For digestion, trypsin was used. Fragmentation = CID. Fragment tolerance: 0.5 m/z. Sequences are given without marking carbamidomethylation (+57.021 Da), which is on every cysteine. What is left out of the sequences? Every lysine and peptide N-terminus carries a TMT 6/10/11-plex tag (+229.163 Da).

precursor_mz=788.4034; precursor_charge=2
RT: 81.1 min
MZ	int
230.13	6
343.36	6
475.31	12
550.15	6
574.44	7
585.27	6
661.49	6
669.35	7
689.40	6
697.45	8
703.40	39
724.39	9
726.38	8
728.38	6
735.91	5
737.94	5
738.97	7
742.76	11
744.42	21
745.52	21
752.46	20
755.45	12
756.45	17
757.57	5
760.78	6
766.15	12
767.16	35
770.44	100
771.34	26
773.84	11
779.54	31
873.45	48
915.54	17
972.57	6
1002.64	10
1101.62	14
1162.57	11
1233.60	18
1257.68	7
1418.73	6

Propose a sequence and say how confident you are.
LACSPDVEGVSGR 0.99

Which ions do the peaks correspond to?
343.36,b1
475.31,y5
574.44,b3
661.49,b4
703.40,y7
779.54,precursor-H2O++
873.45,b6
915.54,y9
972.57,b7
1002.64,y10
1101.62,b8
1162.57,y11
1233.60,y12
1257.68,b10